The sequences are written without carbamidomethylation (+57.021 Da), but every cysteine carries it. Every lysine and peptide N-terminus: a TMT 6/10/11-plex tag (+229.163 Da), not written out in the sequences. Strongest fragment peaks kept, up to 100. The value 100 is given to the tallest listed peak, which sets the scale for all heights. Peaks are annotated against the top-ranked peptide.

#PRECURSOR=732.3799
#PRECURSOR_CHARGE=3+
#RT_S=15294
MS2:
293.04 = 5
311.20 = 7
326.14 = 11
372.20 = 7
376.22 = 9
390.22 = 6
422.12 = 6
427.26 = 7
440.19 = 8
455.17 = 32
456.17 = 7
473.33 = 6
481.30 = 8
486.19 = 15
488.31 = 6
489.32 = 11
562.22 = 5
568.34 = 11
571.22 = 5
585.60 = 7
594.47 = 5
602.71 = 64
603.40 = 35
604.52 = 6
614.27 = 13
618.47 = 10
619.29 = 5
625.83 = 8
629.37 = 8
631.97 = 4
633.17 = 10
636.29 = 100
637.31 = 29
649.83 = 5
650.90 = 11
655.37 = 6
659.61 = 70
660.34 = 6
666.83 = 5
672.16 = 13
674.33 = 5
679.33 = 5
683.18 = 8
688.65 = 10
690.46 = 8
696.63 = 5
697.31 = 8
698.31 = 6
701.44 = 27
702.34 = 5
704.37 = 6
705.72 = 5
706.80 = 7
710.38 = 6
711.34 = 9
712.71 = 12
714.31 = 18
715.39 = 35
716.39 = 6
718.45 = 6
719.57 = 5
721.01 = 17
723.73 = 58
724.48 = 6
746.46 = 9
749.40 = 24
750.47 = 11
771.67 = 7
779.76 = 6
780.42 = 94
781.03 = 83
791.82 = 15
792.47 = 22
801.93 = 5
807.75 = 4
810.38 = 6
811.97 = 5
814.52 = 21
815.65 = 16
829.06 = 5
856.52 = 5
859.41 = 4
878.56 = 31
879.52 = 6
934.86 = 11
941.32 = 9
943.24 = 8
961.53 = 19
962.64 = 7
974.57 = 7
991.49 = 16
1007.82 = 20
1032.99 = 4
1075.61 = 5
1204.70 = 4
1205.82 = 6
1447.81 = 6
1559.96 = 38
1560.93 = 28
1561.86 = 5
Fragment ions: [(311.20, "y2"), (422.12, "y3-H2O"), (440.19, "y3"), (473.33, "b3"), (481.30, "b7++"), (602.71, "b9++"), (636.29, "y5"), (637.31, "y5 isotope"), (659.61, "b10++"), (701.44, "b5"), (702.34, "b5 isotope"), (723.73, "b11++"), (749.40, "y6"), (750.47, "y6 isotope"), (780.42, "b12++"), (814.52, "b6"), (829.06, "b13++"), (878.56, "b14++ or y7"), (943.24, "b15++"), (961.53, "b7"), (962.64, "b7 isotope"), (991.49, "y8"), (1007.82, "b16++"), (1075.61, "b8"), (1204.70, "b9"), (1559.96, "b12"), (1560.93, "b12 isotope")]
ID: SGVEVLFNELEIPVEEY (0.99)
Modifications: only the fixed ones
Chemical formula: C98[13C]4H156N19[15N]O33
Theoretical neutral mass: 2194.1248 Da
Precursor error: -3.2 ppm
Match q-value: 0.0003
Observed mass: 2194.118 Da

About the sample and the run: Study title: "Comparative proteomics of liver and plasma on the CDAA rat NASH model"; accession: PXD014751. The specimen is from Rattus norvegicus. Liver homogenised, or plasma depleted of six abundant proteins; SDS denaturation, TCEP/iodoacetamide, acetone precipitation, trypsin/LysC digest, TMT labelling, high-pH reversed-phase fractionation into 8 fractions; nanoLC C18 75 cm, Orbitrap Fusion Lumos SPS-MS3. The sample: strain: Han Wistar (RjHan:WI); time: 12 weeks on diet; diet: CDAA and CSAA animals mixed in one TMT plex. The digestion used trypsin. Mass spectrometer Orbitrap Fusion Lumos, fragmentation CID. MS2 resolution: low (0.5 m/z tolerance).